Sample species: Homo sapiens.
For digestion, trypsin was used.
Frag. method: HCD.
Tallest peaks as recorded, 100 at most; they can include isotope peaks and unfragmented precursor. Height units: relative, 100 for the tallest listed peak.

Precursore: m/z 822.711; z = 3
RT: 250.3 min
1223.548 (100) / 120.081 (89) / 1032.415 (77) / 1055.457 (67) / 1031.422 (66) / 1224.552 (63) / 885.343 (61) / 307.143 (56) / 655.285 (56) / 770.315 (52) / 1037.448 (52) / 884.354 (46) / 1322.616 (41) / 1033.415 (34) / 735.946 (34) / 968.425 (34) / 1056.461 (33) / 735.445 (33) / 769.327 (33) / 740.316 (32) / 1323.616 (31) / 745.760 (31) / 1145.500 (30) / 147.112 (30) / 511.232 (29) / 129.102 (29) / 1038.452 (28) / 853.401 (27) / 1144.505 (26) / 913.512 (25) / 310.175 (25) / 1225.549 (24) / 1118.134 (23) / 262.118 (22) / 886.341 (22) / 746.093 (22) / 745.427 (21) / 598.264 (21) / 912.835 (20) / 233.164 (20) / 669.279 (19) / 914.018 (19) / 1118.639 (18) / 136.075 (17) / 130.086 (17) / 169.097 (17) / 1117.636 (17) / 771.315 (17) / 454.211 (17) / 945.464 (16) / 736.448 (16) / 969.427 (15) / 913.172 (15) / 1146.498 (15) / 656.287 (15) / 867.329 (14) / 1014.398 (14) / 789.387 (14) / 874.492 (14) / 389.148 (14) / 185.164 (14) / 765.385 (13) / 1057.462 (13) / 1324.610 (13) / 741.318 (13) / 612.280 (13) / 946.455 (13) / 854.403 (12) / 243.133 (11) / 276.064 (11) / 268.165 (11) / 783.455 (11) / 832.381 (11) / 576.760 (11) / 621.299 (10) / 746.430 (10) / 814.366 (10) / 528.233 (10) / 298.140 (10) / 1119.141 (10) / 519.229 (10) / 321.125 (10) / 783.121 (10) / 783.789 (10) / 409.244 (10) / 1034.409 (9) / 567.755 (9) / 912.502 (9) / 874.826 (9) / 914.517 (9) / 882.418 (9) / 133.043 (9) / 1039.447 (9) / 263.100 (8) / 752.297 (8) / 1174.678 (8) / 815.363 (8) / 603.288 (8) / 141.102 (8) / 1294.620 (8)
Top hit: [Acetyl]-MFNPHALDSPAVIFDNGSGFC[Carbamidomethyl]K, probability 99%
PTMs: acetylation on the N-terminus and carbamidomethylation on C21; Monoisotopic mass: 2465.1144 Da; Cleavages seen: 18 of 21; Species: Homo sapiens
Annotation:
mz,ion
1223.548,b11
120.081,immonium F
1055.457,b9
1031.422,y9
1224.552,b11 M+1
307.143,y2
655.285,y6
1037.448,b9-H2O
884.354,y8
1322.616,b12
968.425,b8
1056.461,b9 M+1
769.327,y7
740.316,b6
1323.616,b12 M+1
1145.500,y10 M+1
147.112,y1
511.232,y4
129.102,y1-H2O
1038.452,b9-H2O M+1
853.401,b7
1144.505,y10
1225.549,b11 M+2
262.118,int(FN)
598.264,y5
669.279,b5
130.086,y1-NH3
169.097,int(PA)
454.211,y3
969.427,b8 M+1
1146.498,y10 M+2
656.287,y6 M+1
867.329,y8-NH3
1014.398,y9-NH3
1057.462,b9 M+2
1324.610,b12 M+2
741.318,b6 M+1
612.280,b11^2
854.403,b7 M+1
268.165,int(PAV)
576.760,b10^2
621.299,int(PHALDS)
528.233,b9^2
519.229,b9-H2O^2
321.125,b2
567.755,b10-H2O^2
133.043,immonium C(cam)
1039.447,b9-H2O M+2
263.100,int(FD)
752.297,y7-NH3
141.102,int(PA-CO)
1294.620,a12